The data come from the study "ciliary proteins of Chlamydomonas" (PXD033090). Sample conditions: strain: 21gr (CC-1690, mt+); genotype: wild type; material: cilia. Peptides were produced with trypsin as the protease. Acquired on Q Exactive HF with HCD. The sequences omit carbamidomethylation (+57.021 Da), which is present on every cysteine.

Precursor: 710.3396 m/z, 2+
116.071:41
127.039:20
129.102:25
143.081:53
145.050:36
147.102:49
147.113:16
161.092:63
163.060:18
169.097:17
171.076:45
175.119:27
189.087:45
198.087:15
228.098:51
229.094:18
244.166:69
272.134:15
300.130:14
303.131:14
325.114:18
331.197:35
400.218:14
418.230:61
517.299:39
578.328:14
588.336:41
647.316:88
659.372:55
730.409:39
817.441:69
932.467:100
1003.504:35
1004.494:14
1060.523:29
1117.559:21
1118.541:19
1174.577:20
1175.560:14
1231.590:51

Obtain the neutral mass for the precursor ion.
1418.665 Da, which is the difference m/z − 1.00728 multiplied by 2.

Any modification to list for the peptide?
No, none to report.

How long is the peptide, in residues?
Its length is 17 residues.

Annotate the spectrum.
147.113 = y_1 +K, 244.166 = y_2 +P, 331.197 = y_3 +S, 418.230 = y_4 +S, 517.299 = y_5 +V, 588.336 = y_6 +A, 659.372 = y_7 +A, 730.409 = y_8 +A, 817.441 = y_9 +S, 932.467 = y_10 +D, 1003.504 = y_11 +A, 1060.523 = y_12 +G, 1117.559 = y_13 +G, 1174.577 = y_14 +G, 1231.590 = y_15 +G, 189.087 = b_2 +ST, 303.131 = b_4 +GG, 129.102 = y_1-H2O, 400.218 = y_4-H2O, 171.076 = b_2-H2O, 228.098 = b_3-H2O, 161.092 = a_2, 143.081 = int. AA, 229.094 = int. GGGG

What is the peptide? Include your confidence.
STGGGGADSAAAVSSPK (very strong)

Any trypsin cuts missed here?
No missed cleavages.

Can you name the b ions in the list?
b2 and b4.

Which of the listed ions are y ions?
y1, y2, y3, y4, y5, y6, y7, y8, y9, y10, y11, y12, y13, y14 and y15.